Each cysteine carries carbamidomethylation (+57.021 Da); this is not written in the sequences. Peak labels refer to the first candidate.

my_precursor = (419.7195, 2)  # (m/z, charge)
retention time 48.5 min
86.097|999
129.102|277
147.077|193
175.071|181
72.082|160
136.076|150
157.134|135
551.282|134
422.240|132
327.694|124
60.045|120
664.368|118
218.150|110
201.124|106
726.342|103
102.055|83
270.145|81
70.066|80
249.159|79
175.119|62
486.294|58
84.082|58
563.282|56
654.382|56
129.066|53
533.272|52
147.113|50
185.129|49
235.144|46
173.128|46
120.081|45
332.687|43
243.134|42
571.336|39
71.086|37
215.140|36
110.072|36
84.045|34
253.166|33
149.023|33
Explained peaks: y2 = 218.150, y4 = 422.240, y5 = 551.282, y6 = 664.368, y6++ = 332.687, b2 = 175.071, y2-NH3 = 201.124, y5-H2O = 533.272, b3-H2O = 270.145, a1 = 60.045, a2 = 147.077, int LE-CO = 215.140, int LE = 243.134, immonium E-H2O = 84.045, immonium K-NH3 = 84.082, immonium L/I = 86.097, immonium E = 102.055, immonium F = 120.081
Peptide call: SSLEGFKA
Estimated confidence: 0.98
Molecular formula: C37H59N9O13 | Theoretical neutral mass: 837.4232 Da | Mass error: +1.4 ppm | Bonds covered: 4 of 7 | From protein: 2-oxoglutarate dehydrogenase, mitochondrial (WBGene00100083, A0A2A6BY56) | Location: 1027-1034 | Residues the ladder does not order: G5-F6, K7-A8

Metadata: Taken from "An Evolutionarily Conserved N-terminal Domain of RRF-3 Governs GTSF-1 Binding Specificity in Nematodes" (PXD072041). The study covers Caenorhabditis briggsae and Pristionchus pacificus. Experimental condition: material: whole animals (gravid adults); genotype: wild type; treatment: IgG control (rabbit IgG); time: adult; extract: immunoprecipitation. The peptides result from digestion with trypsin. How were the spectra acquired? On Q Exactive Plus, using HCD.